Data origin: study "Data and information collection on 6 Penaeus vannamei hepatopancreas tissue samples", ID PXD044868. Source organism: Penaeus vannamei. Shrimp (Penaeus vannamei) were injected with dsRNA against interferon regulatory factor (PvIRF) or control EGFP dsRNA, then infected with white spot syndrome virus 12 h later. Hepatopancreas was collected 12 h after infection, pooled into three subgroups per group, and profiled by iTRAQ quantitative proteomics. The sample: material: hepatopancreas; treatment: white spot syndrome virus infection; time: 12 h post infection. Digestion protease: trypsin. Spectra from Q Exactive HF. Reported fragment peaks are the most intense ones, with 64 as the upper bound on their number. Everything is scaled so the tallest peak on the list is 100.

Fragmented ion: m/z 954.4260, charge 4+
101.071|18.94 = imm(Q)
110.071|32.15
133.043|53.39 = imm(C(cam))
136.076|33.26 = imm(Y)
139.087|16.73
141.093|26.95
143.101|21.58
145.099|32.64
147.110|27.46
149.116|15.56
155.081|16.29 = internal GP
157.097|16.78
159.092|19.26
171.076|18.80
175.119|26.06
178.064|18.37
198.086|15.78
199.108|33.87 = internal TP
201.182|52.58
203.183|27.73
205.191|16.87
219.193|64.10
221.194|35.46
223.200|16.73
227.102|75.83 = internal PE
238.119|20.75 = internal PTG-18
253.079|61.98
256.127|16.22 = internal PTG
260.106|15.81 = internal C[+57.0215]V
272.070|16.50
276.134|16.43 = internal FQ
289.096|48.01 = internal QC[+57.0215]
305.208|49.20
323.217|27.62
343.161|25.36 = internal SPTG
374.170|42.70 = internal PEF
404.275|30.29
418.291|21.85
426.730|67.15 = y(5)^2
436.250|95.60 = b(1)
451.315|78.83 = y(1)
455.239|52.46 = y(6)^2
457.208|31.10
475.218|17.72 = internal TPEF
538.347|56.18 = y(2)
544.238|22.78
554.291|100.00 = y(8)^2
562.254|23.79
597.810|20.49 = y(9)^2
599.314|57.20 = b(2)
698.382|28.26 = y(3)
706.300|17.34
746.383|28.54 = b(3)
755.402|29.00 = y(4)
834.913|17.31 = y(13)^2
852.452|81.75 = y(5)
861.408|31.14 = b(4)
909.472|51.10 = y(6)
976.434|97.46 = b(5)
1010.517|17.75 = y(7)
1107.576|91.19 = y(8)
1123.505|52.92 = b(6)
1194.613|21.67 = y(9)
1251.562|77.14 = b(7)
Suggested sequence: [+304.2054]-MYFDDFQC[+57.0215]QSC[+57.0215]VC[+57.0215]TPEFTSPTGPGC[+57.0215]SK[+304.2054]
Est. probability: 99%
Precursor mass error: +1.2 ppm
Matched intensity: 66%
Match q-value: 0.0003
Precursor neutral mass: 3813.675 Da
Order not fixed by the main ion series: C8-T14, P15-T18